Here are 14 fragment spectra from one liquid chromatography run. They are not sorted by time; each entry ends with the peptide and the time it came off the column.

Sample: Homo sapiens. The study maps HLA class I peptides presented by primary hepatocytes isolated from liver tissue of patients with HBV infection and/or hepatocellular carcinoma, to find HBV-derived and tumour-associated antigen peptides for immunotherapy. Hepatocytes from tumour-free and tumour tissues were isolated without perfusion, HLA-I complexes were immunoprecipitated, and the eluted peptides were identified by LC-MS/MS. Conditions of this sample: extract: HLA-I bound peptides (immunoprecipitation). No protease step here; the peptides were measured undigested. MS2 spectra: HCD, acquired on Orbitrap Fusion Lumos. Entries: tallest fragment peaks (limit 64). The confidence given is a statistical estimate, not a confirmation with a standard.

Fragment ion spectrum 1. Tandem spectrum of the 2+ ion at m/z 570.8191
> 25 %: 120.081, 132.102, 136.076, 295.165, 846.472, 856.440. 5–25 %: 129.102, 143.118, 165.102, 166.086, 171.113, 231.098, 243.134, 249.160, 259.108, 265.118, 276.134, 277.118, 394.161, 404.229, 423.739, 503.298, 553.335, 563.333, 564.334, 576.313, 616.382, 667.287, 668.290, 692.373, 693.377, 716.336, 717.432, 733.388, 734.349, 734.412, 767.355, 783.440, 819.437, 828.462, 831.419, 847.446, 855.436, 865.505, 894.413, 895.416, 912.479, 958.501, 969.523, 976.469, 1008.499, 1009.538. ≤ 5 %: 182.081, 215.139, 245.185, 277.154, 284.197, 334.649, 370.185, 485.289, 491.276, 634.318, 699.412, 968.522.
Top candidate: FQKVITEYL
Match confidence: confident, 99%
Runners-up: n/a
Marked peaks: 136.076 Imm-Y, 295.165 y2, 846.472 b7, 120.081 Imm-F, 132.102 y1, 276.134 b2, 503.298 b4, 865.505 y7, 616.382 b5, 1009.538 b8, 231.098 int TE, 828.462 b7-H2O, 717.432 b6, 394.161 int TEY, 423.739 b7²⁺, 404.229 b3, 259.108 b2-NH3, 215.139 int IT, 699.412 b6-H2O, 277.154 y2-H2O, 485.289 b4-H2O
Probable co-eluting peptide: AVIYEIQRF, charge 2, m/z 569.82; its peaks: 166.086 y1, 171.113 b2, 284.197 b3, 563.333 y4, 692.373 y5, 855.436 y6, 968.522 y7
RT: 67.4 min

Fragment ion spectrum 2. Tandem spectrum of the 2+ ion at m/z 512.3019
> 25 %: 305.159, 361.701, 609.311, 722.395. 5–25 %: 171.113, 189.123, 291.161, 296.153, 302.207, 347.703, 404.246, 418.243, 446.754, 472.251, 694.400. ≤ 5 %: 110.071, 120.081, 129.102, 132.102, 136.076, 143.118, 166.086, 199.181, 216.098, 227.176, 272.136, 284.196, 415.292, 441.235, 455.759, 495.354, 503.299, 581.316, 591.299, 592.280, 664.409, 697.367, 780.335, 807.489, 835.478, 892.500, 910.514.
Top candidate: RDLSHILGI
Match confidence: confident, 99%
Runners-up: n/a
Marked peaks: 609.311 b5, 305.159 b5²⁺, 361.701 b6²⁺, 722.395 b6, 418.243 b7²⁺, 694.400 a6, 446.754 b8²⁺, 302.207 y3, 472.251 b4, 189.123 y2, 296.153 b5-H2O²⁺, 171.113 y2-H2O, 581.316 a5, 132.102 y1, 110.071 Imm-H, 199.181 int IL-CO, 227.176 int IL, 835.478 b7, 892.500 b8, 503.299 precursor-H2O²⁺, 592.280 b5-NH3, 807.489 a7, 591.299 b5-H2O, 284.196 y3-H2O, 415.292 y4, 272.136 b2
RT: 65.8 min

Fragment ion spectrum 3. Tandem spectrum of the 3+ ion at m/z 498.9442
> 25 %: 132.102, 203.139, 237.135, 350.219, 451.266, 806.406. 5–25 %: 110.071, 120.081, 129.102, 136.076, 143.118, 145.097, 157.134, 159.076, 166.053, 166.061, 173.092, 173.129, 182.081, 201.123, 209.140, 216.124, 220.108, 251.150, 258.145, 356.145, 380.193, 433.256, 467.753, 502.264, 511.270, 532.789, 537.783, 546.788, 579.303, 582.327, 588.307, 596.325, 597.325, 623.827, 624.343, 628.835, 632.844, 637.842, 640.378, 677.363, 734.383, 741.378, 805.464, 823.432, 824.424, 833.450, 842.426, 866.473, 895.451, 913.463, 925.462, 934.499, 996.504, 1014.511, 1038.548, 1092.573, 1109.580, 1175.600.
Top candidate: VHLTPEEKSAVTAL
Match confidence: confident, 99%
Runners-up: n/a
Marked peaks: 237.135 b2, 132.102 y1, 350.219 b3, 451.266 b4, 203.139 y2, 806.406 b7, 546.788 b10²⁺, 637.842 b12-H2O²⁺, 537.783 b10-H2O²⁺, 209.140 a2, 110.071 Imm-H, 173.092 int TA, 677.363 b6, 433.256 b4-H2O, 145.097 int TA-CO, 934.499 b8, 467.753 b8²⁺, 511.270 b9²⁺, 159.076 int SA, 596.325 b11²⁺, 356.145 int PEE, 502.264 b9-H2O²⁺, 1092.573 b10, 201.123 int VT, 258.145 int EK, 251.150 int HL, 173.129 int VT-CO
RT: 51.6 min

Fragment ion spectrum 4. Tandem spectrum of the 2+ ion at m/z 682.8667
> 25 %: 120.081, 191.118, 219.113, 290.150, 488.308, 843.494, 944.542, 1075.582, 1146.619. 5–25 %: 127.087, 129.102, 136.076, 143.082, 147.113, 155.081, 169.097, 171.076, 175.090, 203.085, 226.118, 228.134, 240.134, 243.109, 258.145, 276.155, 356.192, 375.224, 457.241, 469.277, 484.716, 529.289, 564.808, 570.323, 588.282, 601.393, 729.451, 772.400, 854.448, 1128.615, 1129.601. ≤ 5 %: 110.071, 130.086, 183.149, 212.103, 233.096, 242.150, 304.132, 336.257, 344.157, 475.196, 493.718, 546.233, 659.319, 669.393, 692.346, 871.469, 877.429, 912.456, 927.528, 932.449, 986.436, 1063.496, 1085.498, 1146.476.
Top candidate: AFAMTNQILVEK
Match confidence: confident, 99%
Runners-up: n/a
Marked peaks: 191.118 a2, 944.542 y8, 219.113 b2, 1146.619 y10, 290.150 b3, 1075.582 y9, 120.081 Imm-F, 843.494 y7, 488.308 y4, 276.155 y2, 129.102 y1-H2O, 375.224 y3, 601.393 y5, 258.145 y2-H2O, 564.808 y10-H2O²⁺, 729.451 y6, 147.113 y1, 457.241 int TNQI, 1128.615 y10-H2O, 356.192 int NQI, 175.090 int AM-CO, 529.289 y9-H2O²⁺, 1129.601 y10-NH3, 469.277 int NQIL, 203.085 int AM, 243.109 int NQ, 130.086 y1-NH3, 242.150 int QI, 344.157 int TNQ, 233.096 int MT, 304.132 int AMT, 877.429 b8, 475.196 int MTNQ
RT: 64.7 min

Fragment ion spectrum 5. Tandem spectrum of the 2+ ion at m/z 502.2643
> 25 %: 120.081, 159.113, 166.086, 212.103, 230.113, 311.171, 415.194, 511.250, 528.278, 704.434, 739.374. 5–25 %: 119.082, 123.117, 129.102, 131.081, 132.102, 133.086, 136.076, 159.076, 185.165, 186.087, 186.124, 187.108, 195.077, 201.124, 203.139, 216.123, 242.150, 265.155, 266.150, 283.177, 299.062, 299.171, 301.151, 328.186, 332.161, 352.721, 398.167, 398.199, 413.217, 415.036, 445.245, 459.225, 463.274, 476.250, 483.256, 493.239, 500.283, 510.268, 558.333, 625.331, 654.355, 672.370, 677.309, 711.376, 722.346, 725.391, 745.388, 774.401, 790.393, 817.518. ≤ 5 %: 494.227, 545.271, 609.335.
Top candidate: TQANIPNVF
Match confidence: confident, 99%
Runners-up: n/a
Marked peaks: 528.278 b5, 212.103 b2-H2O, 166.086 y1, 120.081 Imm-F, 415.194 b4, 311.171 int PNV, 230.113 b2, 739.374 b7, 511.250 b5-NH3, 476.250 y4, 500.283 a5, 510.268 b5-H2O, 459.225 y4-NH3, 265.155 y2, 301.151 b3, 722.346 b7-NH3, 186.087 int AN, 299.171 int ANI, 625.331 b6, 398.167 b4-NH3, 711.376 a7
RT: 71.8 min

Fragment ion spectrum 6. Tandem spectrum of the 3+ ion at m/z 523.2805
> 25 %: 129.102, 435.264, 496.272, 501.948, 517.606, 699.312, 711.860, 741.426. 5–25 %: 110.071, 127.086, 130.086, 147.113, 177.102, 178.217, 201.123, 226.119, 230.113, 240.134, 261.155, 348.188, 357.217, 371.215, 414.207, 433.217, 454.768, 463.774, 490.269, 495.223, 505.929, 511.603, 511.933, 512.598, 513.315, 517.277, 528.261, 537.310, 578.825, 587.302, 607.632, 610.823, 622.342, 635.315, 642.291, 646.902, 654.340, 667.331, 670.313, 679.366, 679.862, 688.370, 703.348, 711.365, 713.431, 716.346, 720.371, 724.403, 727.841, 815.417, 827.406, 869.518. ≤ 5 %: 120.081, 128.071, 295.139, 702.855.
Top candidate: KIRDVEKGFM[+15.9949]SNK
Match confidence: confident, 99%
Runners-up: n/a
Marked peaks: 501.948 precursor-CH4SO³⁺, 129.102 y1-H2O, 517.606 precursor-NH3³⁺, 741.426 b6, 699.312 y6, 435.264 b7²⁺, 711.860 y12-NH3²⁺, 720.371 y12²⁺, 513.315 b4, 635.315 y6-CH4SO, 414.207 y7²⁺, 711.365 b12²⁺, 147.113 y1, 528.261 y9²⁺, 869.518 b7, 517.277 precursor-H2O³⁺, 724.403 b6-NH3, 371.215 b6²⁺, 827.406 y7, 654.340 b11²⁺, 463.774 b8²⁺, 130.086 y1-NH3, 688.370 y12-CH4SO²⁺, 495.223 y4, 713.431 a6, 348.188 y3, 642.291 y5, 454.768 b8-H2O²⁺, 261.155 y2, 610.823 b10²⁺, 537.310 b9²⁺, 120.081 Imm-F, 702.855 b12-NH3²⁺
RT: 28.3 min

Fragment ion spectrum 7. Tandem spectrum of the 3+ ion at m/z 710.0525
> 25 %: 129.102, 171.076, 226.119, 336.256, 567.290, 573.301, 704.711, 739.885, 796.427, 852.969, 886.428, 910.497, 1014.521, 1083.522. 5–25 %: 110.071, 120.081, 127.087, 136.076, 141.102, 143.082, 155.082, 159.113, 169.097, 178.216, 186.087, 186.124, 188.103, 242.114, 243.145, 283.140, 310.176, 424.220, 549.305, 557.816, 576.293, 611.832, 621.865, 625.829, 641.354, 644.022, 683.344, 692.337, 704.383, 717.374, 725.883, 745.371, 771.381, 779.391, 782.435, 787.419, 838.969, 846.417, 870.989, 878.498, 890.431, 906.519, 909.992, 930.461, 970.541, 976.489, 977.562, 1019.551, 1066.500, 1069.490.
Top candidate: SDRTIPTDKHVDLLINKY
Match confidence: confident, 99%
Runners-up: n/a
Marked peaks: 886.428 b8, 796.427 b14²⁺, 567.290 b10-H2O²⁺, 852.969 b15²⁺, 1014.521 b9, 739.885 b13²⁺, 704.711 precursor-NH3³⁺ iso1, 910.497 b16²⁺ iso1, 573.301 b5, 683.344 b12²⁺, 909.992 b16²⁺, 243.145 int NK, 704.383 precursor-NH3³⁺, 625.829 b11²⁺, 136.076 Imm-Y, 424.220 y3, 310.176 y2, 977.562 y8, 557.816 y9²⁺, 110.071 Imm-H, 576.293 b10²⁺, 878.498 y7, 621.865 y10²⁺, 549.305 y9-NH3²⁺, 787.419 b14-H2O²⁺
RT: 53.2 min

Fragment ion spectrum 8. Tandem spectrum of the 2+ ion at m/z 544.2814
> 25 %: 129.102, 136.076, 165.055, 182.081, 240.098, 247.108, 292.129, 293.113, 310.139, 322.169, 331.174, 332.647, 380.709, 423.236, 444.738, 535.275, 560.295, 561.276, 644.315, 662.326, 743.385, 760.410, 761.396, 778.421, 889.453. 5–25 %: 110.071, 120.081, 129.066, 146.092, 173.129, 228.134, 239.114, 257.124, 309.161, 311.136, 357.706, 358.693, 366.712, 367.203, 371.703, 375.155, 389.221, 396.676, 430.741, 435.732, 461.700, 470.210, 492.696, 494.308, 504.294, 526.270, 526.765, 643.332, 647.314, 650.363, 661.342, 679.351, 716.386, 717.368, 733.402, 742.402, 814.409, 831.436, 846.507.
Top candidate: QQALHTVQY
Match confidence: confident, 99%
Runners-up: n/a
Marked peaks: 293.113 y2-NH3, 292.129 y2-H2O, 182.081 y1, 761.396 b7-NH3, 444.738 b8-H2O²⁺, 662.326 b6-NH3, 331.174 b6-H2O²⁺, 136.076 Imm-Y, 240.098 b2-NH3, 889.453 b8-NH3, 778.421 b7, 535.275 precursor-H2O²⁺, 561.276 b5-NH3, 310.139 y2, 423.236 b4-H2O, 560.295 b5-H2O, 311.136 b3-NH3, 661.342 b6-H2O, 239.114 b2-H2O, 831.436 y7, 110.071 Imm-H, 228.134 int VQ, 647.314 y5, 814.409 y7-NH3, 257.124 b2, 679.351 b6
RT: 41.2 min

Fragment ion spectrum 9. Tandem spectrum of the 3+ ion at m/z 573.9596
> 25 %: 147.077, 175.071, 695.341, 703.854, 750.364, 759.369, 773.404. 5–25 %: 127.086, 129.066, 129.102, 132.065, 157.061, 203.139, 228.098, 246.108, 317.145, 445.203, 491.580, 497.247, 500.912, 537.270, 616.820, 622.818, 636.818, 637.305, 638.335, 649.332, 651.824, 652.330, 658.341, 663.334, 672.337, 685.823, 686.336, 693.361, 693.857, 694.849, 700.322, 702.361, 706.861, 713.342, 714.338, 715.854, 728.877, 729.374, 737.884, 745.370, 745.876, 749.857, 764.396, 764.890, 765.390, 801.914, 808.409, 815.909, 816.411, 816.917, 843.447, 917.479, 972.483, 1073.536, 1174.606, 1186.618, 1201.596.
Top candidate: SSAAQTEKGGRTQSQLA
Match confidence: confident, 99%
Runners-up: n/a
Marked peaks: 759.369 b15²⁺, 773.404 y15²⁺, 750.364 b15-H2O²⁺, 175.071 b2, 147.077 a2, 695.341 b14²⁺, 737.884 y14²⁺, 228.098 b3-H2O, 203.139 y2, 816.917 y16²⁺, 1073.536 b11, 686.336 b14-H2O²⁺, 157.061 b2-H2O, 765.390 y15-NH3²⁺ iso1, 729.374 y14-NH3²⁺, 764.890 y15-NH3²⁺, 816.411 b16²⁺ iso1, 693.857 y13-NH3²⁺, 917.479 y9, 693.361 y13-H2O²⁺, 815.909 b16²⁺, 317.145 b4, 246.108 b3, 652.330 b13²⁺ iso1, 651.824 b13²⁺, 764.396 y15-H2O²⁺, 702.361 y13²⁺, 537.270 b11²⁺, 638.335 y12²⁺, 1174.606 y11, 728.877 y14-H2O²⁺, 808.409 y16-NH3²⁺, 445.203 b5
RT: 22.6 min

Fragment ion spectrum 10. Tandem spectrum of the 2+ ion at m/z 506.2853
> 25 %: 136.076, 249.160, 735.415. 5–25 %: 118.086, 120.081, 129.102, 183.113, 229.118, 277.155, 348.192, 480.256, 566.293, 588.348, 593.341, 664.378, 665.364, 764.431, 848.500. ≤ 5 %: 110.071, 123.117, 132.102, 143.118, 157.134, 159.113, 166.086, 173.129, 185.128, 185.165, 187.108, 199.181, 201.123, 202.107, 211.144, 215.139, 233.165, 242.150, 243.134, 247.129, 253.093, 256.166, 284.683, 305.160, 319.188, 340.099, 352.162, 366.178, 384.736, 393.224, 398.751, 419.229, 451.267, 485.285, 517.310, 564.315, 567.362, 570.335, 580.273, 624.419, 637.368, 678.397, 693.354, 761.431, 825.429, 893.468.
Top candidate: YIAAISARF
Match confidence: confident, 99%
Runners-up: n/a
Marked peaks: 735.415 y7, 249.160 a2, 136.076 Imm-Y, 664.378 y6, 277.155 b2, 480.256 y4, 593.341 y5, 120.081 Imm-F, 348.192 b3, 183.113 int IS-H2O, 848.500 y8, 173.129 int IS-CO, 201.123 int IS, 166.086 y1, 185.128 int IA, 419.229 b4, 256.166 int IAA, 305.160 y2-NH3, 393.224 y3, 157.134 int IA-CO
RT: 64.6 min

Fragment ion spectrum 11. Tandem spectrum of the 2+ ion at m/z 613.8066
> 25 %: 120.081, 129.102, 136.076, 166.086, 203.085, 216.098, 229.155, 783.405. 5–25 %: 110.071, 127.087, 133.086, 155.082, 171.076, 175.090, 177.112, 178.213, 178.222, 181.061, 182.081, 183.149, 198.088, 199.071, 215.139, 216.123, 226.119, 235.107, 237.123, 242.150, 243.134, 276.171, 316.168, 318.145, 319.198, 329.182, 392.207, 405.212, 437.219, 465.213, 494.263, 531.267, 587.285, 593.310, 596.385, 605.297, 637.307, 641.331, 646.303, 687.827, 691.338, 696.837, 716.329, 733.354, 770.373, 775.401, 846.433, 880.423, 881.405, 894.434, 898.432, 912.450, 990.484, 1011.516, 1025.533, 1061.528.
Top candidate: SQIQEFKEAF
Match confidence: confident, 99%
Runners-up: n/a
Marked peaks: 216.098 b2, 120.081 Imm-F, 166.086 y1, 1011.516 y8, 881.405 y7-NH3, 770.373 y6, 641.331 y5, 494.263 y4, 898.432 y7, 716.329 b6-NH3, 329.182 b3, 237.123 y2, 733.354 b6, 605.297 precursor-NH3²⁺, 199.071 b2-NH3, 990.484 b8, 880.423 y7-H2O, 405.212 int EFK, 198.088 b2-H2O, 531.267 b9²⁺, 1061.528 b9
RT: 61.3 min

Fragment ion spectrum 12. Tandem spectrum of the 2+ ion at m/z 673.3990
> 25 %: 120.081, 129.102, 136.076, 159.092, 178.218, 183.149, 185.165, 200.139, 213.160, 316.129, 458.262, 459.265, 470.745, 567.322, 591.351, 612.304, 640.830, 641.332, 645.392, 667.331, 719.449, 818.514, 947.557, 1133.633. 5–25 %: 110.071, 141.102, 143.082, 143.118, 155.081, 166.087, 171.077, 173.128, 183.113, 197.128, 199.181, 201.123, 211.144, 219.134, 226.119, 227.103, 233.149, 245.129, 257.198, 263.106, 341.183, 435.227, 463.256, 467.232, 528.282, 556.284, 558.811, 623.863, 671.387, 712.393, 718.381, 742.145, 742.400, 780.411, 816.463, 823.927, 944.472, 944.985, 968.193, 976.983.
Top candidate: VLWEVKKPFSI
Match confidence: confident, 99%
Runners-up: n/a
Marked peaks: 567.322 y9²⁺, 159.092 Imm-W, 185.165 a2, 1133.633 y9, 818.514 y7, 120.081 Imm-F, 947.557 y8, 719.449 y6, 213.160 b2, 591.351 y5, 528.282 b4, 558.811 y9-NH3²⁺, 623.863 y10²⁺, 463.256 y4, 219.134 y2, 201.123 y2-H2O
RT: 72.2 min

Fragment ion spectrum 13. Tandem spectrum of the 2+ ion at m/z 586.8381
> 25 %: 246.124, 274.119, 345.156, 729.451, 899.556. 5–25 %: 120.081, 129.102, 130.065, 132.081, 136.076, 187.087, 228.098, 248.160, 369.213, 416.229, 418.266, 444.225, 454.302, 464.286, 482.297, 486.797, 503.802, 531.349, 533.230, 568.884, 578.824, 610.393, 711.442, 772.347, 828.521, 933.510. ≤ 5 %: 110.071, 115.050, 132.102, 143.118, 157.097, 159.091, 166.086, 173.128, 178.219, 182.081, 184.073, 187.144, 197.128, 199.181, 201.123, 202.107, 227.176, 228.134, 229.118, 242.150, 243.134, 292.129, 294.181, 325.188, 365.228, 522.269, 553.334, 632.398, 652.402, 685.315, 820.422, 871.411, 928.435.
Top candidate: SWAVPTLGLKT
Match confidence: confident, 99%
Runners-up: n/a
Marked peaks: 729.451 y7, 899.556 y9, 345.156 b3, 274.119 b2, 246.124 a2, 828.521 y8, 610.393 int PTLGLK, 482.297 int PTLGL, 444.225 b4, 711.442 y7-H2O, 531.349 y5, 418.266 y4, 369.213 int AVPT, 416.229 a4, 248.160 y2, 197.128 int VP, 365.228 y7²⁺, 632.398 y6, 159.091 Imm-W
RT: 75.2 min

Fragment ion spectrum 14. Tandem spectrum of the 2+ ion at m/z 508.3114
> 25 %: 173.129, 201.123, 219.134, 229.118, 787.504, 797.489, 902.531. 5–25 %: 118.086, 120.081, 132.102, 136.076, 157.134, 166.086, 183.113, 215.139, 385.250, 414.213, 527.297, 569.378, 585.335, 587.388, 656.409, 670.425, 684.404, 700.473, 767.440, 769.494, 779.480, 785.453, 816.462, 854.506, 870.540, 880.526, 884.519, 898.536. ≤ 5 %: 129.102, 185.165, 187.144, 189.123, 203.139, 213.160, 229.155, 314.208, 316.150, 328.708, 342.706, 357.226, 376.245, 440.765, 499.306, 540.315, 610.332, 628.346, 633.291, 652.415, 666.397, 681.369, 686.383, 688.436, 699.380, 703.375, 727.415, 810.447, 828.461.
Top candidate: LDSLRVLTV
Match confidence: confident, 99%
Runners-up: n/a
Marked peaks: 787.504 y7, 902.531 y8, 797.489 b7, 219.134 y2, 201.123 a2, 229.118 b2, 684.404 b6, 769.494 y7-H2O, 898.536 b8, 118.086 y1, 880.526 b8-H2O, 385.250 y7-H2O²⁺, 585.335 b5, 884.519 y8-H2O, 587.388 y5, 700.473 y6, 569.378 y5-H2O, 656.409 a6, 779.480 b7-H2O, 870.540 a8, 215.139 int LT, 499.306 precursor-H2O²⁺, 440.765 b8-H2O²⁺, 316.150 b3, 185.165 int VL-CO, 187.144 int LT-CO, 342.706 b6²⁺, 314.208 y3-H2O, 213.160 int VL, 357.226 int SLR, 666.397 b6-H2O
RT: 69.6 min